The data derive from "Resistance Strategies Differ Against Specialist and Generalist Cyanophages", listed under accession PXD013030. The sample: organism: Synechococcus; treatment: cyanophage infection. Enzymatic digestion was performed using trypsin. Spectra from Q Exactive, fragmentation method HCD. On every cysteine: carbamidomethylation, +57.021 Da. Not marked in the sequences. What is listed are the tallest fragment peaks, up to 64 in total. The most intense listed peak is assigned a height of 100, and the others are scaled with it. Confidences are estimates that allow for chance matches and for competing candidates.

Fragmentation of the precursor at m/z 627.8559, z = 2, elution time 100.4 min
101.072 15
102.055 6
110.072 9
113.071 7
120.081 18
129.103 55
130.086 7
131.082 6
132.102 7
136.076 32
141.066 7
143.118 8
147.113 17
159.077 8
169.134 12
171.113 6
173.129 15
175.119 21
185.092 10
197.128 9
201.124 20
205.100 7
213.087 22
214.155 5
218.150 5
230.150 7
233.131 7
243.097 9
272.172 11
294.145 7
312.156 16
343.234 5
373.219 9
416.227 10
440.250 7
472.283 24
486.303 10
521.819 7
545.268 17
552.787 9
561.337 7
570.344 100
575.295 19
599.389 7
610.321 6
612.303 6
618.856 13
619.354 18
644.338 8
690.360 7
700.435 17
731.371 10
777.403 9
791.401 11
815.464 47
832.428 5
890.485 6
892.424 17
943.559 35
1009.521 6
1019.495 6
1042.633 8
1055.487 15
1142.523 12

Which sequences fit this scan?
DPVKDTILTPR (prob. 0.99)

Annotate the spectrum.
169.134: int(PV-CO) | 175.119: y1 | 185.092: a2 | 197.128: int(PV) | 213.087: b2 | 272.172: y2 | 294.145: b3-H2O | 312.156: b3 | 373.219: y3 | 440.250: b4 | 472.283: y8++ | 486.303: y4 | 521.819: y9++ | 561.337: y10-H2O++ | 570.344: y10++ | 599.389: y5 | 618.856: p-H2O++ | 619.354: p-H2O++ iso1 | 700.435: y6 | 815.464: y7 | 943.559: y8 | 1042.633: y9

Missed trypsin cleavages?
The count is 1, after K4.

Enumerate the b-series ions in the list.
b2, b3 and b4.

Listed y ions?
y1, y2, y3, y4, y5, y6, y7, y8, y9 and y10.

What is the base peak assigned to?
Peak m/z 570.344 -> y10++: the last 10 residues (PVKDTILTPR), charge 2+.